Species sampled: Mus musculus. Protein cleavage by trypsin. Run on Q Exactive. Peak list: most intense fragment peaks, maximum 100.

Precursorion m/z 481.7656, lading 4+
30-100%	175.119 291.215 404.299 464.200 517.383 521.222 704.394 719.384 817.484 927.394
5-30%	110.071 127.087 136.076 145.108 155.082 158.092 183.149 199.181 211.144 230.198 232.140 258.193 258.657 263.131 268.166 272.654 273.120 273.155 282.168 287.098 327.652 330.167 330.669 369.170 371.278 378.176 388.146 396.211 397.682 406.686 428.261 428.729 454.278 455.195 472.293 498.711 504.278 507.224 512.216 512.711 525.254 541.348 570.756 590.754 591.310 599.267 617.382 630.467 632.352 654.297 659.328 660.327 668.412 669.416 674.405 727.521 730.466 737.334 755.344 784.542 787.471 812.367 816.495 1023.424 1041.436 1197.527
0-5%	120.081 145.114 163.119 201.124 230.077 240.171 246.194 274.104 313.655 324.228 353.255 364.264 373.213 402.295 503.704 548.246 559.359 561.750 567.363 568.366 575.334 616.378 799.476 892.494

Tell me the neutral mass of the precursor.
It comes to 1923.033 Da, via (m/z − 1.00728) × 4.

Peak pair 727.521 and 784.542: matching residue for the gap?
The spacing of 57.021 matches glycine (G), whose residue mass is 57.021.

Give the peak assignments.
404.299	y2
291.215	y1
517.383	y3
521.222	b8++
464.200	b7++
927.394	b7
654.297	b4
145.108	tag ion
183.149	PL-CO internal
1041.436	b8
630.467	y4
525.254	b3
211.144	PL internal
727.521	y5
512.711	b8-NH3++
155.082	GP internal
512.216	b8-H2O++
378.176	b5++
737.334	b5-H2O
268.166	GPL internal
327.652	b4++
570.756	b9++
396.211	b2
127.087	GP-CO internal
369.170	b5-H2O++
755.344	b5
282.168	b1
1197.527	b10
406.686	b6++
388.146	TGDN internal
110.071	Imm-H
287.098	GDN internal
455.195	b7-H2O++
812.367	b6
784.542	y6
263.131	b3++
590.754	b10-NH3++
599.267	b10++
1023.424	b8-H2O
397.682	b6-H2O++
364.264	y5++
324.228	PLI internal
230.077	DN internal
274.104	TGD internal
561.750	b9-H2O++

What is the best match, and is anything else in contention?
[iTRAQ4plex]-HNEETGDNVGPLIIK[iTRAQ4plex] [very high, 99%]

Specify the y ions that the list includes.
y1, y2, y3, y4, y5 and y6.

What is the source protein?
CDGSH iron-sulfur domain-containing protein 1 (Cisd1, Q91WS0), residues 90 to 104.